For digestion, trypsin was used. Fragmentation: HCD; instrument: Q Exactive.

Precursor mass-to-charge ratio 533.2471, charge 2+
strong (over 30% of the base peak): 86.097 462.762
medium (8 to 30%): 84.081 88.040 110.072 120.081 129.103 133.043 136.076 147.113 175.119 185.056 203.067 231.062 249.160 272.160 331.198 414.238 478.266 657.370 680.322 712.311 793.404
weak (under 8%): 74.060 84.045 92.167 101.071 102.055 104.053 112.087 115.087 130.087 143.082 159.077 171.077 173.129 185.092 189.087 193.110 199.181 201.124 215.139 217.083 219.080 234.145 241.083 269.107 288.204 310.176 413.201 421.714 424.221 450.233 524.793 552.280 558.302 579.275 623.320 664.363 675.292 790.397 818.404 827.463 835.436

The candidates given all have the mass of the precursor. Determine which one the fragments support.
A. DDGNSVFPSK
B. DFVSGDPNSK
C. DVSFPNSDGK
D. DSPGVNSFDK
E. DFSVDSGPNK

Choice A, DDGNSVFPSK.

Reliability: high
Fragment ions: y1 (147.11), y2 (234.15), y3 (331.20), y4 (478.27), y6 (664.36), y8 (835.44), b2 (231.06), y1-18 (129.10), y1-17 (130.09), y8-17 (818.40), a1 (88.04), a2 (203.07), K-17 immonium (84.08), F immonium (120.08)